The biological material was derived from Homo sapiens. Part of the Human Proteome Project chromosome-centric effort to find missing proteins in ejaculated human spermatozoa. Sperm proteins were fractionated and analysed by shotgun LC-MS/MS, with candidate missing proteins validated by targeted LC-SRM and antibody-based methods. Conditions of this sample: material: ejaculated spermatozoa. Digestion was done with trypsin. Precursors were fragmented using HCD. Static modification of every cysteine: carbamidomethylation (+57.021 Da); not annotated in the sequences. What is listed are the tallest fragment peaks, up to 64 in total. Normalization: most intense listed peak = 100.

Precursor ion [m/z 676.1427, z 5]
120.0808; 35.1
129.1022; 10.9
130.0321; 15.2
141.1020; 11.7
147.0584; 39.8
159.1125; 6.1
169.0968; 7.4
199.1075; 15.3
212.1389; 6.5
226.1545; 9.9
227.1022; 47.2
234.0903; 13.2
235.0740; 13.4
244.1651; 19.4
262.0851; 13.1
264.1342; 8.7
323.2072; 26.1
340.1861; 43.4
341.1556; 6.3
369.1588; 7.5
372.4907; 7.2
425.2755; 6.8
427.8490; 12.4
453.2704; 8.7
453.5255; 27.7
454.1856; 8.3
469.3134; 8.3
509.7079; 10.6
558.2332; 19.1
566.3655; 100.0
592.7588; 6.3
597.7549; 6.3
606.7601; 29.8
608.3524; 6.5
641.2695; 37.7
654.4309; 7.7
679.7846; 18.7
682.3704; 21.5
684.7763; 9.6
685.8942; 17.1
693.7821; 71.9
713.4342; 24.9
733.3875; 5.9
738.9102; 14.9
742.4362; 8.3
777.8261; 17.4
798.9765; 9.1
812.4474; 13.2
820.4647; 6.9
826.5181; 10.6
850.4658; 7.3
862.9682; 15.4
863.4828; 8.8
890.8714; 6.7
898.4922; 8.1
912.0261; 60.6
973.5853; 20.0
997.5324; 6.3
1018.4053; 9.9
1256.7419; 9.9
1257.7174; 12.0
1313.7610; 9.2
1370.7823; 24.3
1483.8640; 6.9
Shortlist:
#1 (+42.01)-SCDKTHTCPPCPAPELLGGPSVFLFPPKPK (probable, 90%)
Modified residues: acetylation on the N-terminus | Molecular formula: C152H234N38O43S3 | Monoisotopic mass: 3375.6454 Da | Observed mass: 3375.677 Da
Ions assigned: immonium F (120.0808); y1-H2O (129.1022); y2-H2O (226.1545); y2 (244.1651); a2 (262.0851); internal-PPK (323.2072); internal-PEL (340.1861); internal-PELL (453.2704); y4 (469.3134); y5 (566.3655); y17+++ (608.3524); y13++ (685.8942); y6 (713.4342); y14++ (742.4362); y15++ (798.9765); y7 (826.5181); y17++ (912.0261); y8 (973.5853); y11 (1256.7419); y12 (1313.7610); y13 (1370.7823); y14 (1483.8640)